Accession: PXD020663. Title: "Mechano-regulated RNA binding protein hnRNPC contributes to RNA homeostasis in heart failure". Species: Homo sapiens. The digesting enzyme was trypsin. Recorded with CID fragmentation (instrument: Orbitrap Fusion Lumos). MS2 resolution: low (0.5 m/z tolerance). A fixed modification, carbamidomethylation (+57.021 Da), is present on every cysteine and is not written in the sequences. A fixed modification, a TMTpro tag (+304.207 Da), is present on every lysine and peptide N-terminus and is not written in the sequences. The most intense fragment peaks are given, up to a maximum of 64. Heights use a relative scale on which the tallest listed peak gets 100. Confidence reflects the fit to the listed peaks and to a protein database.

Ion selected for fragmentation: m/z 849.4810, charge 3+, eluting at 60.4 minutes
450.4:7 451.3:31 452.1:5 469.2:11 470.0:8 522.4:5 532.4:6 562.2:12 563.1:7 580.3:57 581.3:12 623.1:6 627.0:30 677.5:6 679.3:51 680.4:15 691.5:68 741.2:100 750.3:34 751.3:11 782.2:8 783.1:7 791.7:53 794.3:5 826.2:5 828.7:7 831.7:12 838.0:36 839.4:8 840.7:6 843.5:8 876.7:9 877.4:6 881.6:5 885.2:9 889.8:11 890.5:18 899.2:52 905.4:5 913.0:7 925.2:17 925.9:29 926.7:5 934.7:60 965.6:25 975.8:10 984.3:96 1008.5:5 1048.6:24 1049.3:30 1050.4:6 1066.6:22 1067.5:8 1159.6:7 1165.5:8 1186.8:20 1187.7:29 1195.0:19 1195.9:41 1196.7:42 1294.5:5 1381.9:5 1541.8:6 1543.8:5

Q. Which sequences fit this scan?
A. KAEWEEVTNTAVEK 0.99

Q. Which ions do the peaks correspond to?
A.
451.3: y1
469.2: b3++
562.2: b4++ or y2-H2O
580.3: y2
581.3: y2 isotope
627.0: b5++
679.3: y3
680.4: y3 isotope
691.5: b6++
741.2: b7++
750.3: y4
751.3: y4 isotope
791.7: b8++
839.4: b9-H2O++
843.5: precursor-H2O+++
899.2: b10++
905.4: y13++
925.9: b11-NH3++ or b11-H2O++
934.7: b11++
965.6: y6
984.3: b12++
1048.6: b13++ or y7-H2O
1066.6: y7
1067.5: y7 isotope
1165.5: y8
1294.5: y9
1381.9: b6

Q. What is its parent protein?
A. Titin (TTN, Q8WZ42), residues 16470 to 16483.

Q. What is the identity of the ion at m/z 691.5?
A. The m/z 691.5 peak is b6++, meaning the first 6 residues (KAEWEE), charge 2+.